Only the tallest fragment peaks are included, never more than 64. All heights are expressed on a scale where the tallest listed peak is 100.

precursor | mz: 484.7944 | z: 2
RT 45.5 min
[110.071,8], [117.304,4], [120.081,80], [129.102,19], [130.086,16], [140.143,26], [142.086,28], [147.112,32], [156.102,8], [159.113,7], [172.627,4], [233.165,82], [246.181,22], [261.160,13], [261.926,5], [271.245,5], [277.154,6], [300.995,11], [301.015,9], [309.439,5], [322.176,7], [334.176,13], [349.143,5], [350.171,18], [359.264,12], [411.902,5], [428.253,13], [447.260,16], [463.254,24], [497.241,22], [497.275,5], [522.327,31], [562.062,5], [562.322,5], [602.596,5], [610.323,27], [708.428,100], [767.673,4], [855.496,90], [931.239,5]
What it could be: {"LFK[+58.0055]YLVK": 0.75, "something else": 0.25}
Labelled peaks: 120.081 (imm. F) | 129.102 (y1-18) | 130.086 (y1-17) | 147.112 (y1) | 233.165 (a2) | 246.181 (y2) | 261.160 (b2) | 277.154 (int. YL) | 322.176 (int. K[+58.0055]Y-28) | 334.176 (int. FK[+58.0055]) | 350.171 (int. K[+58.0055]Y) | 359.264 (y3) | 428.253 (y6^2+) | 447.260 (b3) | 463.254 (int. K[+58.0055]YL) | 497.241 (int. FK[+58.0055]Y) | 522.327 (y4) | 562.322 (int. K[+58.0055]YLV) | 610.323 (b4) | 708.428 (y5) | 855.496 (y6)

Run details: The material is from Frankliniella sp. BIOUG14947-G11. Survey of lysine lactylation across the proteome of the western flower thrips, a vector of plant viruses. Whole thrips proteins were digested and lactylated peptides were enriched with an anti-lactyllysine antibody; there are no experimental groups. The proteins were cleaved with trypsin. The instrument was Q Exactive HF, and the fragmentation method was HCD.